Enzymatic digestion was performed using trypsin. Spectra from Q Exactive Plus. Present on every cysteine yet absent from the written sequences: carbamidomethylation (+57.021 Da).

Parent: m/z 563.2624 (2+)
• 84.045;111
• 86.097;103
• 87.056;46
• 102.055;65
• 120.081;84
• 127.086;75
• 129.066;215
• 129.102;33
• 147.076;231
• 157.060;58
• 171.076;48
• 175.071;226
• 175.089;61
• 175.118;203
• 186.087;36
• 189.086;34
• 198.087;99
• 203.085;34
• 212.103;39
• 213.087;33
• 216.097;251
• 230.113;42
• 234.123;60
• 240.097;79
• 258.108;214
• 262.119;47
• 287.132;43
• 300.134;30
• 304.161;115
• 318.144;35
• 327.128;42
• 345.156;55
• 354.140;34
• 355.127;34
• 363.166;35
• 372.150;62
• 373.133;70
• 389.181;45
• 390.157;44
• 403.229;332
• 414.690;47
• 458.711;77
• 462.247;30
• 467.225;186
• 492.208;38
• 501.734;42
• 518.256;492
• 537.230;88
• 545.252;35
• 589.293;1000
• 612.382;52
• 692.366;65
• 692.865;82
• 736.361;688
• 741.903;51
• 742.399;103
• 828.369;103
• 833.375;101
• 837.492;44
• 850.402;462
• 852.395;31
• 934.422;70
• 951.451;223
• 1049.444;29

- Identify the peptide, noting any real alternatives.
    SSTNFADVER	99%

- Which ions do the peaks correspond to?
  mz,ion
175.12,y1
304.16,y2
403.23,y3
518.26,y4
589.29,y5
736.36,y6
850.40,y7
951.45,y8
175.07,b2
390.16,b4
537.23,b5
287.13,y2-17
833.38,y7-17
934.42,y8-17
467.23,y8-18^2
157.06,b2-18
258.11,b3-18
372.15,b4-18
373.13,b4-17
147.08,a2
171.08,internal ST-18
189.09,internal ST
198.09,internal TN-18
216.10,internal TN
234.12,internal NF-28
262.12,internal NF
345.16,internal TNF-18
363.17,internal TNF
84.05,immonium E-18
87.06,immonium N
102.06,immonium E
120.08,immonium F

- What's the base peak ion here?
  mz=589.293; ion=y5; description=the last 5 residues (ADVER), charge 1+

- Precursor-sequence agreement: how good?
  Error in ppm: +0.4 (calculated m/z 563.2622).